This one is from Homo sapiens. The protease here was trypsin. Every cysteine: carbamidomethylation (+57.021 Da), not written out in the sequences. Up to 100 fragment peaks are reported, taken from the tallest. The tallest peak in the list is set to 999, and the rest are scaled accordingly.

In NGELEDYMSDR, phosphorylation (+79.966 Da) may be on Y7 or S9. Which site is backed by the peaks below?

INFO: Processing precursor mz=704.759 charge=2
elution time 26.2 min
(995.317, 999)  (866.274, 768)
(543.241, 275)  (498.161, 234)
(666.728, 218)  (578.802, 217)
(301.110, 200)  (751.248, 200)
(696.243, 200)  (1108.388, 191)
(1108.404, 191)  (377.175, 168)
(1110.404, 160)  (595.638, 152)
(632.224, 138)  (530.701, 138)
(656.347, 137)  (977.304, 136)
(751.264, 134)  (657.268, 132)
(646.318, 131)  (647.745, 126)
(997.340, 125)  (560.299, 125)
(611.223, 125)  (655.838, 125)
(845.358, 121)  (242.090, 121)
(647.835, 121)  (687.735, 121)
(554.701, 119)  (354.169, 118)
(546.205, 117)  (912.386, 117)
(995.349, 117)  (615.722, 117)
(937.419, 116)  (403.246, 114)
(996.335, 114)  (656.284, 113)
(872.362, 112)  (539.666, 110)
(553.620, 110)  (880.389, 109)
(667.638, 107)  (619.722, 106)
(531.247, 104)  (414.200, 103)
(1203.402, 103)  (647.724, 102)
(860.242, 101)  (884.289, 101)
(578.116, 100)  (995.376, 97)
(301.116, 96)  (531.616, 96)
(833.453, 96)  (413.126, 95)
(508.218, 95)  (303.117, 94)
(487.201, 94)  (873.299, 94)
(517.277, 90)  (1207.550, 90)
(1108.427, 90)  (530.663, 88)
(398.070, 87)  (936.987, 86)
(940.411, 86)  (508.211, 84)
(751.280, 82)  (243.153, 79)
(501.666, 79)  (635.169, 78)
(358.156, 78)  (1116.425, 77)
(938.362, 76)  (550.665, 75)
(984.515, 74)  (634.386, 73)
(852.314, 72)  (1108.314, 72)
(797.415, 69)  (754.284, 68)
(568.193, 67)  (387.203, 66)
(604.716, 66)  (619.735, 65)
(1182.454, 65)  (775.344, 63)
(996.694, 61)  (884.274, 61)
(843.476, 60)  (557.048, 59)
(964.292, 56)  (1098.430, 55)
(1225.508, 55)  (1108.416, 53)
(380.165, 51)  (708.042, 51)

The answer is Y7, corresponding to NGELEDY[Phospho]MSDR. There is a fit between y3 at 377.175 and y4 at 508.218 and Y7, and none between y3 at 377.175 and y4 at 508.218 and S9.

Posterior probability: 0.99
Peak annotations: {"y7": 995.317, "y6": 866.274, "b5": 543.241, "y7²⁺": 498.161, "y5": 751.248, "parent-NH3²⁺": 696.243, "y8": 1108.404, "y3": 377.175, "y7-H2O": 977.304, "y10²⁺": 647.745, "y8²⁺": 554.701, "b4": 414.200, "b3": 301.116, "y4": 508.218, "int. ELED": 487.201, "b7-NH3": 884.274}